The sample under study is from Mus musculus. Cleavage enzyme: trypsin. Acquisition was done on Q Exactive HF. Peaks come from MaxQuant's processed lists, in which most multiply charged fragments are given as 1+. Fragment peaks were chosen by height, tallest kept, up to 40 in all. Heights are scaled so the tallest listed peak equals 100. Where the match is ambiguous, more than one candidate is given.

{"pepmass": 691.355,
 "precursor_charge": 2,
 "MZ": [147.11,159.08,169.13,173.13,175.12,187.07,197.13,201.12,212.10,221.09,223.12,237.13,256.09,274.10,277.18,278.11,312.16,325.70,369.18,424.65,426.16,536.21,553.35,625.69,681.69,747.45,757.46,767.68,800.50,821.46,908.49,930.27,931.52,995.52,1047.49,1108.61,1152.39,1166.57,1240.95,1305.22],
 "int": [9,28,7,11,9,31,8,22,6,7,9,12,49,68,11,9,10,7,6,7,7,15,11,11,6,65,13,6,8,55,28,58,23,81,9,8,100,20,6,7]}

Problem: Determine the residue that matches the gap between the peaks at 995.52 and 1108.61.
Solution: The gap amounts to 113.09; the matching residue is leucine or isoleucine (L/I) at residue mass 113.08.

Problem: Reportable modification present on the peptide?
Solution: Yes. Modification entry: oxidation on M9.

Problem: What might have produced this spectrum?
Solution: DASLSSPVM(+15.99)LAFK
Posterior probability: 0.99

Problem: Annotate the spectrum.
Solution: 147.11 y1 | 159.08 a2 | 169.13 internal PV-CO | 173.13 internal SL-CO | 187.07 b2 | 197.13 internal PV | 201.12 internal SL | 256.09 b3-H2O | 274.10 b3 | 369.18 b4-H2O | 757.46 y7-CH4SO | 821.46 y7 | 908.49 y8 | 931.52 y9-CH4SO | 995.52 y9 | 1108.61 y10

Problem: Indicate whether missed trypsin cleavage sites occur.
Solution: No.

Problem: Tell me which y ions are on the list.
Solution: y1, y7, y8, y9 and y10.

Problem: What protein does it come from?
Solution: Translin-associated protein X (Tsnax, Q9QZE7), residues 28 to 40.